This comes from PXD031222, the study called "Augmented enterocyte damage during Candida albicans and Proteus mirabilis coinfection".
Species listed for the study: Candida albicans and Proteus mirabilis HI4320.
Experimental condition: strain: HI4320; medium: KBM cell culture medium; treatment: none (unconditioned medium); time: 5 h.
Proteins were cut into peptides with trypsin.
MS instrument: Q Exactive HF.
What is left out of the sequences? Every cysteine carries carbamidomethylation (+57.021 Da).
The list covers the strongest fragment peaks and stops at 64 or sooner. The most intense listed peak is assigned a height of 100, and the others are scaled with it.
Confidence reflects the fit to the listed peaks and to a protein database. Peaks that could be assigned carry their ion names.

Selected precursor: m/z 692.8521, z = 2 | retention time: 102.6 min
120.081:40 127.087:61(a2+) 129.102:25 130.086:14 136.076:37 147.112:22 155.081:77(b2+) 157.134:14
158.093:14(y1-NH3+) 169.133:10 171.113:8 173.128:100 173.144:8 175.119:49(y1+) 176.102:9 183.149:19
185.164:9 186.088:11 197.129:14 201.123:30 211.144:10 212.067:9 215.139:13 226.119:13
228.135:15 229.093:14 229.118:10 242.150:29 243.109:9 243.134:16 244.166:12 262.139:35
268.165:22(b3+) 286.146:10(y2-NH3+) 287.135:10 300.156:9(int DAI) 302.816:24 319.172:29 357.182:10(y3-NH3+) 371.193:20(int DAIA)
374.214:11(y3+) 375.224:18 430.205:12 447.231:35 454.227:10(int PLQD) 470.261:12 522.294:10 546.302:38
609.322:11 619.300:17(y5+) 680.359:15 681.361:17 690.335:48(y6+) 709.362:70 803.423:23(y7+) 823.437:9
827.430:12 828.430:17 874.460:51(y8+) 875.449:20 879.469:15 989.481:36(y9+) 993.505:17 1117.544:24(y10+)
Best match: GPLQDAIANMAQR 99%
PTMs: none
Elemental formula: C57H97N19O19S
Calculated mass: 1383.6929 Da
Mass error: -2.3 ppm
Matched intensity: 34%
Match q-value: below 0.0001
Protein match: Carbon-nitrogen hydrolase (PMI3637, B4EX36)
Protein's organism: Proteus mirabilis
Observed mass: 1383.690 Da